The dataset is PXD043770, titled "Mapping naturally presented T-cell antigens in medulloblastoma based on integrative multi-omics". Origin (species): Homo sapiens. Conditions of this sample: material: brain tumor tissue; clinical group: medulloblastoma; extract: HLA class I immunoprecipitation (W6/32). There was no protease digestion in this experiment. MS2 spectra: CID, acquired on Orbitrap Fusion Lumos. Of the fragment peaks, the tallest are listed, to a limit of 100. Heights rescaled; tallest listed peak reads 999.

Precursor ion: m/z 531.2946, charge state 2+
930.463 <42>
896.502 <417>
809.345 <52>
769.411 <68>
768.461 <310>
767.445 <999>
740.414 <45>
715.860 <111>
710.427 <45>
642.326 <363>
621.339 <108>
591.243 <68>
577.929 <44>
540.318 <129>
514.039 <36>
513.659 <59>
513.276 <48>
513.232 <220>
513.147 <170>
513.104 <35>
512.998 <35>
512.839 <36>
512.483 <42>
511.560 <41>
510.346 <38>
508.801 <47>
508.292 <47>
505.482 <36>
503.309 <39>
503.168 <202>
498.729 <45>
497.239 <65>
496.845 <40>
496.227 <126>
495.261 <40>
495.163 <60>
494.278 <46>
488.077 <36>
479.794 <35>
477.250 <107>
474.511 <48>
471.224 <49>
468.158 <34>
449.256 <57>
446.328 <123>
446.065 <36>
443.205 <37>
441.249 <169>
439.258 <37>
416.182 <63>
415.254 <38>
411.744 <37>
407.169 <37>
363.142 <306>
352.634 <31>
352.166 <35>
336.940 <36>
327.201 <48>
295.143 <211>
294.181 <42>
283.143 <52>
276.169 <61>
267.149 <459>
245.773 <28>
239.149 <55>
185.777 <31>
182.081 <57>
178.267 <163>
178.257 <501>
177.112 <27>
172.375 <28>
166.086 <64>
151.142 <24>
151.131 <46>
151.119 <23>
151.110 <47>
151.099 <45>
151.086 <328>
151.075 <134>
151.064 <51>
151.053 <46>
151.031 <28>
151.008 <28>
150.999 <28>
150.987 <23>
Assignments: y1 +F (166.09), y2 +K (294.18), y3 +F (441.25), y4 +V (540.32), y5 2+ +L (327.20), y6 +G (710.43), y7 +G (767.45), b2 +FF (295.14), b3 +G (352.17), b6 +GLV (621.34), b8 +FK (896.50), y2-H2O (276.17), a2 (267.15)
Leading candidate: FFGGLVFKF
Confidence: 99%
Monoisotopic mass: 1060.5746 Da; Precursor error: +0.1 ppm; Share of listed intensity explained: 33%; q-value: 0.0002; Protein: Transmembrane protein 50A (TMEM50A, O95807); Location: 141-149; Species: Homo sapiens; Observed mass: 1060.575 Da; Order not fixed by the main ion series: none